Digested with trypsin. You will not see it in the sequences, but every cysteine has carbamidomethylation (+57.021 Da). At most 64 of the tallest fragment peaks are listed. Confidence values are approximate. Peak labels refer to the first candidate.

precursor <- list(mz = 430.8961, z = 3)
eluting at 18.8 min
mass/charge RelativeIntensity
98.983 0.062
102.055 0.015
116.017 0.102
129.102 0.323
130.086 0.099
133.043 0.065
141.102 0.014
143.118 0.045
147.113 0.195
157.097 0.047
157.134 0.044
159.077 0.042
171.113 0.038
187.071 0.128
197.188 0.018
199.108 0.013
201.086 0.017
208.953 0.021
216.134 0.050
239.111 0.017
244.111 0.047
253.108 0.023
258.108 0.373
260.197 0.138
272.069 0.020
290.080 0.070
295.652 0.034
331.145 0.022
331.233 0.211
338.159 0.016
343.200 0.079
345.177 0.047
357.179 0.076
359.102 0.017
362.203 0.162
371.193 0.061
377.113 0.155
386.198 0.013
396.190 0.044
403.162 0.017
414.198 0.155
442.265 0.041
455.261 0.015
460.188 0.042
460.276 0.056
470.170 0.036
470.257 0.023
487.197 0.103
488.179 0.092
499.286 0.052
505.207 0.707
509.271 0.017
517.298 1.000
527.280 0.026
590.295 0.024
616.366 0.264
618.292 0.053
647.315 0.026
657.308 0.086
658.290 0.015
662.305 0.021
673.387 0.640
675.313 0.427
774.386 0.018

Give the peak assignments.
147.113 = y_1+ | 260.197 = y_2+ | 331.233 = y_3+ | 460.276 = y_4+ | 517.298 = y_5+ | 616.366 = y_6+ | 673.387 = y_7+ | 216.134 = b_2+ | 345.177 = b_3+ | 505.207 = b_4+ | 253.108 = b_4++ | 618.292 = b_5+ | 675.313 = b_6+ | 338.159 = b_6++ | 774.386 = b_7+ | 129.102 = y_1-H2O+ | 130.086 = y_1-NH3+ | 442.265 = y_4-H2O+ | 499.286 = y_5-H2O+ | 199.108 = b_2-NH3+ | 487.197 = b_4-H2O+ | 488.179 = b_4-NH3+ | 657.308 = b_6-H2O+ | 658.290 = b_6-NH3+ | 590.295 = a_5+ | 647.315 = a_6+ | 143.118 = internal LG-CO | 157.097 = internal GV | 159.077 = internal GE-CO | 171.113 = internal LG | 187.071 = internal GE | 201.086 = internal EA | 258.108 = internal GEA | 272.069 = internal EC-H2O | 290.080 = internal EC | 331.145 = internal CLG | 357.179 = internal VGEA | 359.102 = internal SEC-H2O | 371.193 = internal GEAI | 377.113 = internal SEC | 403.162 = internal ECL | 460.188 = internal ECLG | 102.055 = immonium E | 133.043 = immonium C(cam)

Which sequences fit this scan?
KSECLGVGEAIK (99%)

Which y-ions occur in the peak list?
y1, y2, y3, y4, y5, y6 and y7.